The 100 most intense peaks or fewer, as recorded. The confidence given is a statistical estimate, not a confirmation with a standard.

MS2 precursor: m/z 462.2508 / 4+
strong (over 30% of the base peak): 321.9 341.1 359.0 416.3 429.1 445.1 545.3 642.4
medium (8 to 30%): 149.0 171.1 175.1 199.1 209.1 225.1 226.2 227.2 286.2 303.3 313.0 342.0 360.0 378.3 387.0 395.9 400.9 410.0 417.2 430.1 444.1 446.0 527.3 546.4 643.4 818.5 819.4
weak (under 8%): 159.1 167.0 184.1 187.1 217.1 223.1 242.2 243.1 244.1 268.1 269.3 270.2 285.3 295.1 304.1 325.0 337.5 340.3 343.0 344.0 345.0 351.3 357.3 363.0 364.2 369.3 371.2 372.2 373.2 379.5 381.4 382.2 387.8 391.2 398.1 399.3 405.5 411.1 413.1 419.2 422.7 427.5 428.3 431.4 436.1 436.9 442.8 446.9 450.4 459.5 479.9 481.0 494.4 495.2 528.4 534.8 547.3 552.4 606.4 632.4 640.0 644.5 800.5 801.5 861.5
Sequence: NKGKGFSVVADTPELQR, 0.99
Modified residues: none
Formula: C80H132N24O26
Calculated monoisotopic mass: 1844.9745 Da
Share of listed intensity explained: 30%
Neutral mass: 1844.974 Da
What each peak is: 175.1 = y1, 303.3 = y2, 416.3 = y3, 545.3 = y4, 642.4 = y5, 321.9 = y5^2, 243.1 = b2, 428.3 = b4, 632.4 = b6, 818.5 = b8, 410.0 = b8^2, 286.2 = y2-NH3, 527.3 = y4-H2O, 225.1 = b2-H2O, 400.9 = b8-H2O^2, 417.2 = y3 13C, 546.4 = y4 13C, 643.4 = y5 13C

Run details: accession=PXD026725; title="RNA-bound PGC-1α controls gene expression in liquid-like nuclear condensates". Sample source (organism): Mus musculus. Proteolysis was carried out with trypsin. Fragment tolerance: 0.5 m/z.